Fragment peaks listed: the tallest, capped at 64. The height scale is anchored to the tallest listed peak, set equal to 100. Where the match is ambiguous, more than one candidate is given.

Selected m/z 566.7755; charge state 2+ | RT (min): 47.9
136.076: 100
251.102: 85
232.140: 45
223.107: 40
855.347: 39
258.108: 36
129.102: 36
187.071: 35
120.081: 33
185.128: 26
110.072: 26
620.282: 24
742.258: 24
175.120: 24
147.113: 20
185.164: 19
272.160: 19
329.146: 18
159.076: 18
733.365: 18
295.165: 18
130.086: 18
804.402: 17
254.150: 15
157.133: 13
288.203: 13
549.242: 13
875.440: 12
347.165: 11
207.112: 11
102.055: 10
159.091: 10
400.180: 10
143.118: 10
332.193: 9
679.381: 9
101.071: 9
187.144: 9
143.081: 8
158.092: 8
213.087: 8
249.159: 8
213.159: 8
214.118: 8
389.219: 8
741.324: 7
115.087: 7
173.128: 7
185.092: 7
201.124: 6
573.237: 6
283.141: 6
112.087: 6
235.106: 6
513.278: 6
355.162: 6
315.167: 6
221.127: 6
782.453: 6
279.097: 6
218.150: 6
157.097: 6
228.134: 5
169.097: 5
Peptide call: DAAAALAAMN[Deamidated]GR
Reliability: confident
Elemental formula: C45H77N15O17S
Monoisotopic mass: 1131.5343 Da
Precursor error: +1.9 ppm
Explained intensity: 28%
Backbone bonds with an ion: 9 of 11
From protein: Nucleolysin TIAR (TIAL1, Q01085)
Position in protein: 60-71
Observed mass: 1131.536 Da
Ion assignments: imm R-17 = 112.087; y1-17 = 158.092; a2 = 159.076; y1 = 175.120; b2 = 187.071; int AAA = 214.118; y2 = 232.140; b3 = 258.108; b4 = 329.146; y3 = 347.165; b5 = 400.180; y5 = 549.242; y6 = 620.282; y7 = 733.365; y8 = 804.402; y9 = 875.440

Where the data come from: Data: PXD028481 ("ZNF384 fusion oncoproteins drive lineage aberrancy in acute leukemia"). Source organism: Homo sapiens. Digestion was done with trypsin. The mass spectrometer used was Q Exactive, with HCD as the fragmentation method.